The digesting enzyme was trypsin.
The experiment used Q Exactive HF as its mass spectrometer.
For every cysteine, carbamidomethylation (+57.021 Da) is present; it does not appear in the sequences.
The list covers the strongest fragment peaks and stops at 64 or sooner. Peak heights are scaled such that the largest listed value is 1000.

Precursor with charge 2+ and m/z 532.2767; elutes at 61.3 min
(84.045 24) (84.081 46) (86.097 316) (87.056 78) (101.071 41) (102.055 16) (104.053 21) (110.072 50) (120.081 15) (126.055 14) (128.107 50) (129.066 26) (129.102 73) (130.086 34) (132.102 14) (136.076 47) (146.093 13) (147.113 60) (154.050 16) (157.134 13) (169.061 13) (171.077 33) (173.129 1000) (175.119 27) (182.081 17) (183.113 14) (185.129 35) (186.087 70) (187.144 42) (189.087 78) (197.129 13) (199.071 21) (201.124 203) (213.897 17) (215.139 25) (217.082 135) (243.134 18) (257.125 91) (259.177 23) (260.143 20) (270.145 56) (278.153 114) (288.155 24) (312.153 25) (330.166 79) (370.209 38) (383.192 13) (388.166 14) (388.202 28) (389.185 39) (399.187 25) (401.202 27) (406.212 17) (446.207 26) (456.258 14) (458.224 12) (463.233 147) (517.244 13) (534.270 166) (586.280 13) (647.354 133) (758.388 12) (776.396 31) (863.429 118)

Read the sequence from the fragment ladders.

Precursor m/z = 532.2767, charge = 2+, neutral mass = 1062.539 Da.

y ladder, read from the C-terminal end, beginning with water plus a proton (19.018):
y1 147.113: +128.095 = K
y2 278.153: +131.040 = M
y3 406.212: +128.059 = Q
y4 463.233: +57.021 = G
y5 534.270: +71.037 = A
y6 647.354: +113.084 = L/I
y7 776.396: +129.042 = E
y8 863.429: +87.033 = S
Whole peptide (MH+) minus the last y ion: 200.12 = possibly L/I + S, or T + V

b series | from N-terminus | start H+ (1.007):
b2 201.124: +200.117 = possibly L/I + S, or T + V
b3 288.155: +87.031 = S

Result: (200.117 Da)SELAGQMK, incomplete where a mass is shown. Leu and Ile weigh the same, so both are written L.

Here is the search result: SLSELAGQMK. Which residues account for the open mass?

200.117: SL, 200.116 by calculation
Peptide mass: 1062.538 Da (calculated).

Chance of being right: 99%
Peaks accounted for: 84.045 [immonium E-H2O] | 84.081 [immonium K-NH3] | 86.097 [immonium L/I] | 101.071 [immonium Q] | 102.055 [immonium E] | 104.053 [immonium M] | 129.066 [int(AG)] | 129.102 [y1-H2O] | 130.086 [y1-NH3] | 147.113 [y1] | 157.134 [int(LA-CO)] | 173.129 [a2] | 183.113 [b2-H2O] | 185.129 [int(LA)] | 186.087 [int(GQ)] | 189.087 [int(SE-CO)] | 199.071 [int(SE-H2O)] | 201.124 [b2] | 215.139 [int(EL-CO)] | 217.082 [int(SE)] | 243.134 [int(EL)] | 257.125 [int(AGQ)] | 260.143 [y2-H2O] | 270.145 [b3-H2O] | 278.153 [y2] | 288.155 [b3] | 312.153 [int(LSE-H2O)] | 330.166 [int(LSE)] | 370.209 [int(LAGQ)] | 388.166 [int(AGQM)] | 388.202 [y3-H2O] | 389.185 [y3-NH3] | 399.187 [b4-H2O] | 401.202 [int(SELA)] | 406.212 [y3] | 446.207 [y4-NH3] | 463.233 [y4] | 517.244 [y5-NH3] | 534.270 [y5] | 647.354 [y6] | 758.388 [y7-H2O] | 776.396 [y7] | 863.429 [y8]